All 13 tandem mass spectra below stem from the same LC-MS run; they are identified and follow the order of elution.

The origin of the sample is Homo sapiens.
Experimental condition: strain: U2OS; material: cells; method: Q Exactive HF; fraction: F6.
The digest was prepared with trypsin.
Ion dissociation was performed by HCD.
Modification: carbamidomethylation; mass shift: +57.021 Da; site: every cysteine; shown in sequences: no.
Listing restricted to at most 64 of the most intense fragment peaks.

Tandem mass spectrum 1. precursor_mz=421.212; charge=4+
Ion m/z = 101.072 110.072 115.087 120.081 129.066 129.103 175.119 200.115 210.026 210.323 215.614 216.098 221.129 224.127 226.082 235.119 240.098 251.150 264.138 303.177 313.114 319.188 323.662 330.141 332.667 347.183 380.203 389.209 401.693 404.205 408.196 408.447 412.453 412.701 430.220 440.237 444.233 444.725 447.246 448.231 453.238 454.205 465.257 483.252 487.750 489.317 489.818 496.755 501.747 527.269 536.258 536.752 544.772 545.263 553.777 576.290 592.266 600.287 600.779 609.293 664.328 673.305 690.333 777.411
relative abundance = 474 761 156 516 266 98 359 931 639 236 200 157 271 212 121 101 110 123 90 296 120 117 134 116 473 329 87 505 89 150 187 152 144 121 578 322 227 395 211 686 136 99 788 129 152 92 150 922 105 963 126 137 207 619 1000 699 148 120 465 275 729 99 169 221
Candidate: [Carbamyl]-RFTQNSQLHSHQR
Chance of being right: 99%
Molecular formula: C69H108N28O22 | Source protein: Zinc finger protein 224 (ZNF224, Q9NZL3) | Position in protein: 576-588
Fragment ions:
ion	m/z
immonium Q	101.072
immonium H	110.072
immonium F	120.081
y1	175.119
b1	200.115
b3-H2O++	215.614
internal-SQ	216.098
internal-LH	251.150
y4++	264.138
y2	303.177
a2	319.188
y5-H2O++	323.662
internal-QNS	330.141
y5++	332.667
b2	347.183
y6-H2O++	380.203
y6++	389.209
b3-H2O	430.220
y3	440.237
y7-H2O++	444.233
y7-NH3++	444.725
b3	448.231
y7++	453.238
y8-H2O++	487.750
y8++	496.755
y4	527.269
y9-H2O++	544.772
y9-NH3++	545.263
y9++	553.777
b4	576.290
y10-NH3++	609.293
y5	664.328
b5-NH3	673.305
b5	690.333
y6	777.411

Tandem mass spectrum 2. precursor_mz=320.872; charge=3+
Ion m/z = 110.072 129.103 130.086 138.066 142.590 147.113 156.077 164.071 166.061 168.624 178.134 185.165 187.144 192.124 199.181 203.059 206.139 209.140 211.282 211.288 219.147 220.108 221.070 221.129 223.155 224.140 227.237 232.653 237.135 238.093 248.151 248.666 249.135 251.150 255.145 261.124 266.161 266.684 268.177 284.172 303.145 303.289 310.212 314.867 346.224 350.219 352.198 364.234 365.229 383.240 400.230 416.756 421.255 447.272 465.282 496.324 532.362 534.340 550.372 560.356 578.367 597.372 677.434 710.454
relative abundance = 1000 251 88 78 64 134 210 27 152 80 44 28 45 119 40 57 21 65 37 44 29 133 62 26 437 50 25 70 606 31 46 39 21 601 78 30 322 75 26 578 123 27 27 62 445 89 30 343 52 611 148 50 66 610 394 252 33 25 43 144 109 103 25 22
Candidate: HILTLVHK
Chance of being right: 99%
Molecular formula: C45H77N13O10 | Source protein: Poly(A) RNA polymerase GLD2 (TENT2, Q6PIY7) | Position in protein: 237-244
Fragment ions:
ion	m/z
immonium H	110.072
y1-H2O	129.103
y1-NH3	130.086
y2++	142.590
y1	147.113
y3++	192.124
internal-VH-CO	209.140
a2	223.155
b4-H2O++	224.140
internal-VH	237.135
y4++	248.666
b2	251.150
y2-H2O	266.161
y2	284.172
prec-H2O+++	314.867
b3-H2O	346.224
internal-LVH	350.219
b3	364.234
y3-H2O	365.229
y3	383.240
b4-H2O	447.272
b4	465.282
y4	496.324
a5	550.372
b5-H2O	560.356
b5	578.367
y5	597.372
b6	677.434
y6	710.454

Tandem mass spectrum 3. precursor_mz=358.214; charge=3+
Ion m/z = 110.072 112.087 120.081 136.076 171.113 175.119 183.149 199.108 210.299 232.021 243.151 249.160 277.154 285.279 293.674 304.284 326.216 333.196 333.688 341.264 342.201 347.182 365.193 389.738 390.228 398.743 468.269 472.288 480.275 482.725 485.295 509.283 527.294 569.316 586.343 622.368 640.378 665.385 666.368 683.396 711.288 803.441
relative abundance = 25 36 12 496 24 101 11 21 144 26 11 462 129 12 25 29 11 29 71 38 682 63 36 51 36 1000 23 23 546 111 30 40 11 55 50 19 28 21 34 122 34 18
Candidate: LYLPTGPRR
Chance of being right: 99%
Molecular formula: C49H81N15O12 | Source protein: Cyclin-dependent kinase inhibitor 1 (CDKN1A, P38936) | Position in protein: 76-84
Fragment ions:
ion	m/z
immonium R-NH3	112.087
immonium Y	136.076
internal-PT-CO	171.113
y1	175.119
internal-PT	199.108
y4++	243.151
a2	249.160
b2	277.154
y5++	293.674
y6-H2O++	333.196
y6-NH3++	333.688
y6++	342.201
y7-H2O++	389.738
y7-NH3++	390.228
y7++	398.743
y4-NH3	468.269
y8++	480.275
y4	485.295
internal-PTGPR	509.283
y5-NH3	569.316
y5	586.343
y6-H2O	665.385
y6-NH3	666.368
y6	683.396

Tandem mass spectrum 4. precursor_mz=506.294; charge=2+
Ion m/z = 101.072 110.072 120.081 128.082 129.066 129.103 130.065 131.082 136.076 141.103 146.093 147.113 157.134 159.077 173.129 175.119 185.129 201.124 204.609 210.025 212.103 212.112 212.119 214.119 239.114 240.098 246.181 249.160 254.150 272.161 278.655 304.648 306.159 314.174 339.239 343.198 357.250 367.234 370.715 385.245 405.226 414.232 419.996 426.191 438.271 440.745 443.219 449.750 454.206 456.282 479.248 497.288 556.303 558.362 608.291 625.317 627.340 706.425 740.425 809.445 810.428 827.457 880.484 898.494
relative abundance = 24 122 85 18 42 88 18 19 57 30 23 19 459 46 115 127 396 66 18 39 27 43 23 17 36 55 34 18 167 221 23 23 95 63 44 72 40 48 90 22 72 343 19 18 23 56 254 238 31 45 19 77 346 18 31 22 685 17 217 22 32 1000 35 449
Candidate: IASLALHMR
Chance of being right: 99%
Molecular formula: C44H78N14O11S | Source protein: Zinc finger protein 569 (ZNF569, Q5MCW4) | Position in protein: 338-346
Fragment ions:
ion	m/z
immonium H	110.072
internal-AS-CO	131.082
a2	157.134
internal-AS	159.077
internal-SL-CO	173.129
y1	175.119
b2	185.129
internal-SL	201.124
b3-H2O	254.150
b3	272.161
y4++	278.655
y2	306.159
y5++	314.174
internal-ASLA	343.198
a4	357.250
b4-H2O	367.234
y6++	370.715
b4	385.245
y7-H2O++	405.226
y7++	414.232
y3-NH3	426.191
b5-H2O	438.271
y8-H2O++	440.745
y3	443.219
y8++	449.750
b5	456.282
prec-H2O++	497.288
y4	556.303
y5	627.340
b7	706.425
y6	740.425
y7-H2O	809.445
y7-NH3	810.428
y7	827.457
y8-H2O	880.484
y8	898.494

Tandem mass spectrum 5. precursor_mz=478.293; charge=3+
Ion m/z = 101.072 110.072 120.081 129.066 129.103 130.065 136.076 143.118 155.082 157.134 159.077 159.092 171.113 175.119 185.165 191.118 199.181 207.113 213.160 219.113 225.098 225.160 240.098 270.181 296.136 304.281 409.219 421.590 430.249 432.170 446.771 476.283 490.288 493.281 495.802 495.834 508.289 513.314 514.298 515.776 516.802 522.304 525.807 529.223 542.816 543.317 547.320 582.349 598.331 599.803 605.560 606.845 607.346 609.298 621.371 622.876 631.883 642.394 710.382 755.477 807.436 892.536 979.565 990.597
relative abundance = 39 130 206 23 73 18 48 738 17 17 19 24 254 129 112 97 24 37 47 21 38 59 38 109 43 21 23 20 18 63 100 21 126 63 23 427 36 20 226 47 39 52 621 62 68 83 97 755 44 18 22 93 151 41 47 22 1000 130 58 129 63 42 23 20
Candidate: GIVLASHLKPLER
Chance of being right: 99%
Molecular formula: C65H113N19O17 | Source protein: Dynein axonemal assembly factor 19 (DNAAF19, Q8IW40) | Position in protein: 49-61
Fragment ions:
ion	m/z
immonium H	110.072
a2	143.118
internal-AS	159.077
b2	171.113
y1	175.119
internal-IV-CO	185.165
internal-IV	213.160
internal-SH	225.098
b3	270.181
internal-ASH	296.136
internal-LASH	409.219
y11+++	421.590
y7++	446.771
y8++	490.288
y4	514.298
y9-H2O++	516.802
y9++	525.807
y10++	582.349
b12-NH3++	621.371
y11-H2O++	622.876
y11++	631.883
y5	642.394
y6	755.477
y7	892.536
y8	979.565

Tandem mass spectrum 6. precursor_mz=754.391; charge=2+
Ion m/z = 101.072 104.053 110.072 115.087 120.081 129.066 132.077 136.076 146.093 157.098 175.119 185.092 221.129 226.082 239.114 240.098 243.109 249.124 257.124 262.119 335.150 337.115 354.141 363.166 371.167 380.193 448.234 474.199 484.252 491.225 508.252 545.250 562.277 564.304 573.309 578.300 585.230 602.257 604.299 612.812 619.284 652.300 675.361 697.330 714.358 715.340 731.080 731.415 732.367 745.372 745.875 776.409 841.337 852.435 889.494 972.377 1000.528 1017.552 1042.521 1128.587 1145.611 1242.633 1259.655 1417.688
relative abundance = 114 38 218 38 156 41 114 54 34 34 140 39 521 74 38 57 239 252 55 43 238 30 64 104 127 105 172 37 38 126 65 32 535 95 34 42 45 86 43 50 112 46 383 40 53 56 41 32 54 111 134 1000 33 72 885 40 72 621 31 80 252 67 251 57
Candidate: TFNQQLTLNICR
Chance of being right: 99%
Molecular formula: C64H106N20O20S | Source protein: Zinc finger protein 765 (ZNF765, Q7L2R6) | Position in protein: 419-430
Fragment ions:
ion	m/z
immonium Q	101.072
immonium F	120.081
y1	175.119
a2	221.129
internal-NQ	243.109
b2	249.124
internal-QQ	257.124
internal-FN	262.119
y2	335.150
b3	363.166
internal-NQQ	371.167
y6-NH3++	380.193
y3	448.234
b4-NH3	474.199
internal-NQQL	484.252
b4	491.225
y4-NH3	545.250
y4	562.277
y9-H2O++	564.304
y9++	573.309
b5-NH3	602.257
b5	619.284
y5	675.361
b6-H2O	714.358
b6-NH3	715.340
b6	732.367
prec-NH3++	745.875
y6	776.409
y7	889.494
y8-NH3	1000.528
y8	1017.552
y9-NH3	1128.587
y9	1145.611
y10-NH3	1242.633
y10	1259.655

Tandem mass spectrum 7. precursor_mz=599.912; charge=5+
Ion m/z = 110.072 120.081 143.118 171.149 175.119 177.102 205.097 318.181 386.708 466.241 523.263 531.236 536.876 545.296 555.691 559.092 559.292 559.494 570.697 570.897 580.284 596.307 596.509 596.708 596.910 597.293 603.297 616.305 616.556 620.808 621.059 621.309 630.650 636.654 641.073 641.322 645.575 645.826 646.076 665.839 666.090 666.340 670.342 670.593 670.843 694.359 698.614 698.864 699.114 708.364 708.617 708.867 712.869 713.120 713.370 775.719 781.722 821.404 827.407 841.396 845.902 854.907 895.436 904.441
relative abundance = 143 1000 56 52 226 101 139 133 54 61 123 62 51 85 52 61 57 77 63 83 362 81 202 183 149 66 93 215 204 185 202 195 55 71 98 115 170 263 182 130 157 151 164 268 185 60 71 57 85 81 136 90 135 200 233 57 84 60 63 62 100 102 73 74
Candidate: FGIVVHELGHVVGFWHEHTRPDRDR
Chance of being right: 90%
Molecular formula: C136H199N43O35 | Source protein: Bone morphogenetic protein 1 (BMP1, P13497) | Position in protein: 208-232
Fragment ions:
ion	m/z
immonium H	110.072
immonium F	120.081
y1	175.119
a2	177.102
b2	205.097
b3	318.181
b10++	545.296
y23^5	559.092
y23^5 M+1	559.292
y23^5 M+2	559.494
prec-H2O^5	596.307
prec-NH3^5	596.509
prec-NH3^5 M+1	596.708
prec-NH3^5 M+2	596.910
y14+++	603.297
b18+++	694.359
y19+++	781.722
y20+++	827.407
y13-H2O++	845.902
y13++	854.907
y14-H2O++	895.436
y14++	904.441

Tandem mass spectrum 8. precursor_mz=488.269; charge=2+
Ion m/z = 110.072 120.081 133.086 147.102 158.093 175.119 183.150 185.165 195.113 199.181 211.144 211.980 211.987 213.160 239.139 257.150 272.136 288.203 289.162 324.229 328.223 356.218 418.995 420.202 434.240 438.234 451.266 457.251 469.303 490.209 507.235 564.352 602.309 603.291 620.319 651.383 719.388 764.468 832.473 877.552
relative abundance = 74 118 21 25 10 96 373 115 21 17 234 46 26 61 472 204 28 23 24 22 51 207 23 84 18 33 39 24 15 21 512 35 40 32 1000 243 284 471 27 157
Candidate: [Acetyl]-TLVLSMNR
Chance of being right: 99%
Molecular formula: C41H74N12O13S | Source protein: SERTA domain-containing protein 4 (SERTAD4, Q9NUC0) | Position in protein: 2-9
Fragment ions:
ion	m/z
y1-NH3	158.093
y1	175.119
internal-LV-CO	185.165
internal-LV	213.160
b2-H2O	239.139
b2	257.150
y2-NH3	272.136
y2	289.162
a3	328.223
b3	356.218
y3	420.202
b4	469.303
y4-NH3	490.209
y4	507.235
y5-H2O	602.309
y5-NH3	603.291
y5	620.319
y6	719.388
y7	832.473

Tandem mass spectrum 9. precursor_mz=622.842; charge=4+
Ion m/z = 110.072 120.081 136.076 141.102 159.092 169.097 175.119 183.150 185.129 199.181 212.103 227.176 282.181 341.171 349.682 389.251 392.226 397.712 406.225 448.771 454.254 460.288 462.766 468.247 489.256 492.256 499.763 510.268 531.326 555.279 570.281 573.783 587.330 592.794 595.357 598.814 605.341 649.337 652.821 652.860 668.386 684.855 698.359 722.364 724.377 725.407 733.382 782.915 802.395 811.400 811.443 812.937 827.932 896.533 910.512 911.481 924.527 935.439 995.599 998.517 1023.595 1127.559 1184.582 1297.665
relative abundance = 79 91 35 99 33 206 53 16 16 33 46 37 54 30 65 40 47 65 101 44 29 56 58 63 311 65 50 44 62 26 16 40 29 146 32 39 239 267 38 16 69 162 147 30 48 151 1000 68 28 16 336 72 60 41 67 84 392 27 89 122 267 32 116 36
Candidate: IDRNQALLVPALGESWGHAATIR
Chance of being right: 99%
Molecular formula: C110H178N34O32 | Source protein: DNA repair protein RAD51 homolog 3 (RAD51C, O43502) | Position in protein: 290-312
Fragment ions:
ion	m/z
immonium H	110.072
internal-PA-CO	141.102
immonium W	159.092
internal-PA	169.097
y1	175.119
internal-AL	185.129
internal-LL-CO	199.181
internal-LL	227.176
internal-PAL	282.181
b6-NH3++	341.171
b6++	349.682
y3	389.251
b7-NH3++	397.712
b7++	406.225
b8-NH3++	454.254
y4	460.288
b8++	462.766
internal-PALGE	468.247
y14+++	489.256
y9++	499.763
y5	531.326
y10-H2O++	555.279
y11++	592.794
y12++	649.337
y6	668.386
y13++	684.855
b6	698.359
y14-H2O++	724.377
y7	725.407
y14++	733.382
y15++	782.915
b7	811.443
a8	896.533
y8	911.481
b8	924.527
a9	995.599
y9	998.517
b9	1023.595
y10	1127.559
y11	1184.582
y12	1297.665

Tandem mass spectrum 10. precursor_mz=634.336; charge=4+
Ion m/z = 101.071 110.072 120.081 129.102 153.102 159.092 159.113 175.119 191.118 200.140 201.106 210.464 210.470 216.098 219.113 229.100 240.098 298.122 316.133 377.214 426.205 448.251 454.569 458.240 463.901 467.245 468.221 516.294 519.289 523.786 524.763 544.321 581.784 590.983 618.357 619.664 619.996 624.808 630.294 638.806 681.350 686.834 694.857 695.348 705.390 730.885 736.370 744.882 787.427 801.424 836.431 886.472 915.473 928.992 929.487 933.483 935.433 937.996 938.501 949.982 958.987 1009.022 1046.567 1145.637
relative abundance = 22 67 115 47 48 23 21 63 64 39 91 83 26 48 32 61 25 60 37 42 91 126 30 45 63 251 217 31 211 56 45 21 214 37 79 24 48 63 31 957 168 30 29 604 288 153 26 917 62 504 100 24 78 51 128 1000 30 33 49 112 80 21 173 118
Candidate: RRGESSFDINNIVIPMSVAATTR
Chance of being right: 99%
Molecular formula: C107H180N34O35S | Source protein: KAT8 regulatory NSL complex subunit 1 (KANSL1, Q7Z3B3) | Position in protein: 854-876
Fragment ions:
ion	m/z
immonium F	120.081
y1	175.119
internal-PM-CO	201.106
internal-PM	229.100
internal-PMS-H2O	298.122
internal-PMS	316.133
y3	377.214
b11+++	426.205
y4	448.251
y9-H2O++	458.240
b12+++	463.901
y9++	467.245
b8++	468.221
y5	519.289
y10++	523.786
b9++	524.763
b10++	581.784
y6	618.357
b11-NH3++	630.294
b11++	638.806
b12-NH3++	686.834
b12++	695.348
y7	705.390
b13-NH3++	736.370
b13++	744.882
b14++	801.424
y8	836.431
b16++	915.473
y9	933.483
b8	935.433
b17-H2O++	949.982
b17++	958.987
y10	1046.567
y11	1145.637

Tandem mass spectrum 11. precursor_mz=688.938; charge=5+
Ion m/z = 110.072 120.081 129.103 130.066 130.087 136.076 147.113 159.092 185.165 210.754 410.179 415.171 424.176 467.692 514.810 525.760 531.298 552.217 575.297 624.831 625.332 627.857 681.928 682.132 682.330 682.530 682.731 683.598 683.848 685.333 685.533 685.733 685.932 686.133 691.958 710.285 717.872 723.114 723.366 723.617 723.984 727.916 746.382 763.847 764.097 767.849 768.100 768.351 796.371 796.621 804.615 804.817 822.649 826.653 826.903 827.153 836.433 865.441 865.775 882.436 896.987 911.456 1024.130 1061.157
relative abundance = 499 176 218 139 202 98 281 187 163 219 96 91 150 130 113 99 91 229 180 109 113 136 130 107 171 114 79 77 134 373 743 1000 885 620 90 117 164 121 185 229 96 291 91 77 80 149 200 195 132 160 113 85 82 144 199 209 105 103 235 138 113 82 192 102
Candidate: HGNQDASHSFFSWFSNHSLPEADRIAEIIK
Chance of being right: 90%
Molecular formula: C154H222N44O47 | Source protein: Testis-specific Y-encoded-like protein 2 (TSPYL2, Q9H2G4) | Position in protein: 355-384
Fragment ions:
ion	m/z
immonium H	110.072
immonium F	120.081
y1-H2O	129.103
y1-NH3	130.087
y1	147.113
immonium W	159.092
b11+++	410.179
b8-H2O++	415.171
b8++	424.176
b9++	467.692
y9++	514.810
y14+++	531.298
b5	552.217
y11++	627.857
prec-H2O^5	685.333
prec-NH3^5	685.533
prec-NH3^5 M+1	685.733
prec-NH3^5 M+2	685.932
prec-NH3^5 M+3	686.133
b18+++	691.958
b7	710.285
y13++	727.916
y21+++	836.433
y22+++	865.441
y22+++ M+1	865.775
y16++	896.987
b28+++	1061.157

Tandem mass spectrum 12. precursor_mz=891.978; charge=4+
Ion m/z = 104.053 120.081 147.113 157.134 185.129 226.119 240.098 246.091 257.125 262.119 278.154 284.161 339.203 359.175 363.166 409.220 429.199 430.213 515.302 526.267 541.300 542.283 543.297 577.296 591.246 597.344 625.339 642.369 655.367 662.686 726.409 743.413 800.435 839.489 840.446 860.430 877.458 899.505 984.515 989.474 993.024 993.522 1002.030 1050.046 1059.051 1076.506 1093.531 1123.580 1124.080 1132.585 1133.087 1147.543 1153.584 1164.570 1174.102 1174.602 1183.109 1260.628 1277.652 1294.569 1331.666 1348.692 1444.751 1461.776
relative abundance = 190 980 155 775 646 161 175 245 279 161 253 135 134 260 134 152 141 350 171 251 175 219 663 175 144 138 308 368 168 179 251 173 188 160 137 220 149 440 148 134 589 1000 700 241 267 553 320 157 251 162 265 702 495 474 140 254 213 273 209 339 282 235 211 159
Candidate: AIMNLVTGVTSLTFNPTTEILAIASEKM[Oxidation]KEAVR
Chance of being right: 90%
Molecular formula: C156H266N40O50S2 | Source protein: U3 small nucleolar RNA-associated protein 18 homolog (UTP18, Q9Y5J1) | Position in protein: 468-500
Fragment ions:
ion	m/z
immonium M	104.053
immonium F	120.081
a2	157.134
b2	185.129
internal-MN	246.091
internal-FN	262.119
internal-IMN	359.175
internal-TFN	363.166
internal-PTTE	429.199
b4	430.213
a5	515.302
b5-NH3	526.267
internal-PTTEI	542.283
b5	543.297
b6-NH3	625.339
b6	642.369
internal-PTTEIL	655.367
b7	743.413
b8	800.435
b9	899.505
y20-NH3++	1124.080

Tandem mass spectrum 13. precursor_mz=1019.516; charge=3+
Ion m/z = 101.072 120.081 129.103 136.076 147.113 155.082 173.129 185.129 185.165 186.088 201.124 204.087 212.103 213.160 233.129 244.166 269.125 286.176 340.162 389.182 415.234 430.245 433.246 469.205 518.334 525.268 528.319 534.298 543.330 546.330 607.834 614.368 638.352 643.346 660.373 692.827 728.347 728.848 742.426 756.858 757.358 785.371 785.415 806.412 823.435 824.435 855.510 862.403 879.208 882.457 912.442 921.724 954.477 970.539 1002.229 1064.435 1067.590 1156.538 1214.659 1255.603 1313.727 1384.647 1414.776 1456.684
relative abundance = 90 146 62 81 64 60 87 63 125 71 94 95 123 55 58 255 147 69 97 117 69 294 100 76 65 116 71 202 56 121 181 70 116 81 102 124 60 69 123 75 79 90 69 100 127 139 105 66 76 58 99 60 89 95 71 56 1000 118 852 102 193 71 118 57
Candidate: VATFLNYM[Oxidation]SDVEAGGATVFPDLGAAIWPK
Chance of being right: 90%
Molecular formula: C141H210N32O42S | Source protein: Prolyl 4-hydroxylase subunit alpha-2 (P4HA2, O15460) | Position in protein: 451-479
Fragment ions:
ion	m/z
immonium F	120.081
y1-H2O	129.103
immonium Y	136.076
y1	147.113
internal-TV-CO	173.129
internal-AI	185.129
internal-AGG	186.088
internal-TV	201.124
y2	244.166
y3	430.245
internal-ATFL	433.246
internal-PDLGAA	525.268
y10++	534.298
y4	543.330
y11++	607.834
y5	614.368
y7	742.426
y8	855.510
y9	970.539
y10	1067.590
y11	1214.659
y12	1313.727
y13	1414.776